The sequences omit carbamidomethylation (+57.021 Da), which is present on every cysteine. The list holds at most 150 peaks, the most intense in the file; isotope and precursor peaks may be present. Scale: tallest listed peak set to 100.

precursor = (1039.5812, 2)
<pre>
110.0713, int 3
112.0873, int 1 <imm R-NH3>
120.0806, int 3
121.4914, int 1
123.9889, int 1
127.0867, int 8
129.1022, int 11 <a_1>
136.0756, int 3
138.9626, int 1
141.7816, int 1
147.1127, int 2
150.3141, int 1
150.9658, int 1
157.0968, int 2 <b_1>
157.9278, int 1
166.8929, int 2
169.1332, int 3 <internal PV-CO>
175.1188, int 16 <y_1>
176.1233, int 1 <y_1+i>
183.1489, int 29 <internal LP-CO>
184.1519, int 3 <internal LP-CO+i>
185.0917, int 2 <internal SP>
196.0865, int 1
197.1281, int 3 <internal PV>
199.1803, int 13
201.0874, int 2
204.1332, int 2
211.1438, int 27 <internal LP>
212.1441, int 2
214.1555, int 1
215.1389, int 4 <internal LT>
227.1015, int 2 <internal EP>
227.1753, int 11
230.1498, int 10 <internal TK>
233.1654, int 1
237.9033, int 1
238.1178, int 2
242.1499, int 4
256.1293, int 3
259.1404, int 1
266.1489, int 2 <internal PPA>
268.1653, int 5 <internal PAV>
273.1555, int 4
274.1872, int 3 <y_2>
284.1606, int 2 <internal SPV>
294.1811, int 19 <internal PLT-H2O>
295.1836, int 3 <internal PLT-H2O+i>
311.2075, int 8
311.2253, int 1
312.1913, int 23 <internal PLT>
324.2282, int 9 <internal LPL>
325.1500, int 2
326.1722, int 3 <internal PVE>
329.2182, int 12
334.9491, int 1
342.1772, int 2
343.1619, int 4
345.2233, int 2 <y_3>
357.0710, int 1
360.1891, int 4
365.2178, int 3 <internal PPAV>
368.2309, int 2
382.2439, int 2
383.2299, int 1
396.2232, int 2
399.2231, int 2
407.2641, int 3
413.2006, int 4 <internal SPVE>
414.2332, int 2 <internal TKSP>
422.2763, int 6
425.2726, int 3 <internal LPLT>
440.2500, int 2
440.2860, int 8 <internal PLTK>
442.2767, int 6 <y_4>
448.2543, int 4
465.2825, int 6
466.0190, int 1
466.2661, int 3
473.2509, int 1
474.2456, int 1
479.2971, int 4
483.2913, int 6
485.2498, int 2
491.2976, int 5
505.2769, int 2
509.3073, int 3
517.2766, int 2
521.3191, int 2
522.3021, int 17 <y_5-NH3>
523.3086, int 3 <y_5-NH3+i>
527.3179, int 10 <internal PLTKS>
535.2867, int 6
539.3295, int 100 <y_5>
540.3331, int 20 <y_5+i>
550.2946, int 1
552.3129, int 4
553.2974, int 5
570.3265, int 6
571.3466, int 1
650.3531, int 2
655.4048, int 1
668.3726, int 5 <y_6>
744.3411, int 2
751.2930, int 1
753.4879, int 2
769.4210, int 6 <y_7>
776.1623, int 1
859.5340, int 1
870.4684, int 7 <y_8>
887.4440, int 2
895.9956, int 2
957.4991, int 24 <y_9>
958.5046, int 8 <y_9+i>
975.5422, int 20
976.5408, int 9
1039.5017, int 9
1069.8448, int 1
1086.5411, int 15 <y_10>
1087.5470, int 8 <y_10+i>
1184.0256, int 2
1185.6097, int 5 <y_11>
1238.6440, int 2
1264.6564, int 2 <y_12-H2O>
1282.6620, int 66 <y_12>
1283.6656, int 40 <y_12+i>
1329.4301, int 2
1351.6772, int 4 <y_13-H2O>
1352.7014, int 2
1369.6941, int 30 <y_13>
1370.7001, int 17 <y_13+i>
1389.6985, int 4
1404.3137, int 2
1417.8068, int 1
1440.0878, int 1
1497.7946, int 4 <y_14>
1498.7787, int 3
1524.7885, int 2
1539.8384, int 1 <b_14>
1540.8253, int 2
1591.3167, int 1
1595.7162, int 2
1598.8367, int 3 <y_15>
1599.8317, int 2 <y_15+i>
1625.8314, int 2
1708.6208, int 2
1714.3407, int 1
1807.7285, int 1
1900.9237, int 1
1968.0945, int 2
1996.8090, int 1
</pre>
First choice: [Carbamyl]-LLPLTKSPVESTTEPPAVR
Estimated probability: 99%
Modifications: carbamylation on the N-terminus; Formula: C92H156N24O30; Calculated monoisotopic mass: 2077.1419 Da; Error: +2.9 ppm; Share of listed intensity explained: 68%; Organism: Homo sapiens; Measured neutral mass: 2077.148 Da

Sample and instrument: Origin (species): Homo sapiens. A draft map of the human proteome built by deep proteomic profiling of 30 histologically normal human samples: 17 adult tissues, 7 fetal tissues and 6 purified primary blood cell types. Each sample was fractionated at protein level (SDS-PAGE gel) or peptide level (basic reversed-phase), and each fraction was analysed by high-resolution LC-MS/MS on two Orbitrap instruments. Recorded for this sample: clinical group: histologically normal; time: adult; material: CD4+ T cells; extract: SDS-PAGE gel protein fractionation; method: gel fractionation, LTQ Orbitrap Velos; fraction: 36. Enzyme: trypsin. The peptide ions were fragmented by HCD.